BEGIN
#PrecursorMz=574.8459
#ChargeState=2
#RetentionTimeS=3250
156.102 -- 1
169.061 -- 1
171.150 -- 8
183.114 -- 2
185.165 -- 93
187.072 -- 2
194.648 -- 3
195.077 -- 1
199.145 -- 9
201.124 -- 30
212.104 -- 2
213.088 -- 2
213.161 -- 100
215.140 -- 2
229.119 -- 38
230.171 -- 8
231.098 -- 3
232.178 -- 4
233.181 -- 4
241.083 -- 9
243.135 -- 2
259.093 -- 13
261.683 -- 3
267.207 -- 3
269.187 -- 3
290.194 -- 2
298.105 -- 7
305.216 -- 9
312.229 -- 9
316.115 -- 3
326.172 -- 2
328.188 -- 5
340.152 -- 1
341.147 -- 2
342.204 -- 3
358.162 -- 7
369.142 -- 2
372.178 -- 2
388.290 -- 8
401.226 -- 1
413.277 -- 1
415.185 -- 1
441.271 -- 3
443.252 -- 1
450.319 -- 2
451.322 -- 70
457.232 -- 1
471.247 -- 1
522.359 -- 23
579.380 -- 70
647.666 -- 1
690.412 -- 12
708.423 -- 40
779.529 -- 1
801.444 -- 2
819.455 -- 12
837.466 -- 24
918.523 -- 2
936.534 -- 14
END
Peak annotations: 169.06 EG-H2O internal; 171.15 VV-CO internal; 185.17 a2; 187.07 EG internal; 199.15 VV internal; 201.12 VE-CO internal; 213.16 b2; 229.12 VE internal; 231.10 EE-CO internal; 241.08 EE-H2O internal; 259.09 EE internal; 298.11 EEG-H2O internal; 305.22 intact tag; 312.23 b3; 316.12 EEG internal; 328.19 VVE internal; 340.15 VEE-H2O internal; 358.16 VEE internal; 413.28 a4; 415.19 VEEG internal; 441.27 b4; 451.32 y1; 457.23 VVEE internal; 522.36 y2; 579.38 y3; 690.41 y4-H2O; 708.42 y4; 819.46 y5-H2O; 837.47 y5; 918.52 y6-H2O; 936.53 y6
Likeliest peptide: IVVEEGAK(tmtpro) (99%)
Precursor mass error: -0.1 ppm | Backbone bonds with an ion: 6 of 7 | Neutral mass: 1147.677 Da | Order not fixed by the main ion series: I1-V2

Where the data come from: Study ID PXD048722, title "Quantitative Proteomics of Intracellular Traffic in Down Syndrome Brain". The specimen is from Mus musculus. Sample details: strain: Ts65Dn x B6C3F1 offspring; material: cerebral cortex synaptic fraction; extract: Triton-insoluble synaptic fraction. Digested with trypsin. The instrument in this experiment was Orbitrap Fusion.